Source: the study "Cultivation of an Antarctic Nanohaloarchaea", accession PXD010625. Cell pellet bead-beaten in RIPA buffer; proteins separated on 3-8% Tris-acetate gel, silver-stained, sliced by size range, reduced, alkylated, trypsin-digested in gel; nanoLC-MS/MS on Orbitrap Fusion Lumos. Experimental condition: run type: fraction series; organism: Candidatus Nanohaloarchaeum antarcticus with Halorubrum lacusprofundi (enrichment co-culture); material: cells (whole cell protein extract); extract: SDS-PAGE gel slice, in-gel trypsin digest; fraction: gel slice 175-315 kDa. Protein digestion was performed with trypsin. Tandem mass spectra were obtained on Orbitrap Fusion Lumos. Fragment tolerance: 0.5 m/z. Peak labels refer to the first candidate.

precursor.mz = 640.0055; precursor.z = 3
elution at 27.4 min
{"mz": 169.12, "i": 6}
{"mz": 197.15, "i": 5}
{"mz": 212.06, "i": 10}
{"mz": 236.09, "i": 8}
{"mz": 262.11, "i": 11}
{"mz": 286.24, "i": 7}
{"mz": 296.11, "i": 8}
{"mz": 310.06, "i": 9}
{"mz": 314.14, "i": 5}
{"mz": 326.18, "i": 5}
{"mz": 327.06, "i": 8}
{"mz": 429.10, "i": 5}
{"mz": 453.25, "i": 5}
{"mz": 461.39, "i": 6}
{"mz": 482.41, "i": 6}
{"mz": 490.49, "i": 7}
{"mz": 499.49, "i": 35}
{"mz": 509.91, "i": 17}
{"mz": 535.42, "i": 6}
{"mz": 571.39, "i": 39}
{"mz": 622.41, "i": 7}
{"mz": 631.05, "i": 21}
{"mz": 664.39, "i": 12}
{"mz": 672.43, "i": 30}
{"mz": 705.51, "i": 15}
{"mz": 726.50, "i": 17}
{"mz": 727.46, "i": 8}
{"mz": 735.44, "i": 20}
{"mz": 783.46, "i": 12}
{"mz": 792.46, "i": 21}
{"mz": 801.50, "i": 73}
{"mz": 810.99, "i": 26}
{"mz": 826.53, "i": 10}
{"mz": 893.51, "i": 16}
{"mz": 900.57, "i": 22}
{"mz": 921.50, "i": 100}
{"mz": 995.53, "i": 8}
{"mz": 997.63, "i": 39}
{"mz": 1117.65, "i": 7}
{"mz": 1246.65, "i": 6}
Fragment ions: 571.39 (y5), 286.24 (y5++), 672.43 (y6), 801.50 (y7), 900.57 (y8), 997.63 (y9), 499.49 (y9++), 535.42 (b5), 664.39 (b6), 735.44 (b7), 792.46 (b8), 921.50 (b9), 461.39 (b9++), 509.91 (b10++), 1117.65 (b11), 1246.65 (b12), 783.46 (y7-H2O), 490.49 (y9-H2O++)
Sequence: LAH(+57.02)GVEAGEPVETPTVVR
Estimated confidence: tentative
Close rivals: LAHGVE(+57.02)AGEPVETPTVVR - doubtful
The peaks do not settle the modification site.
Neutral mass: 1916.995 Da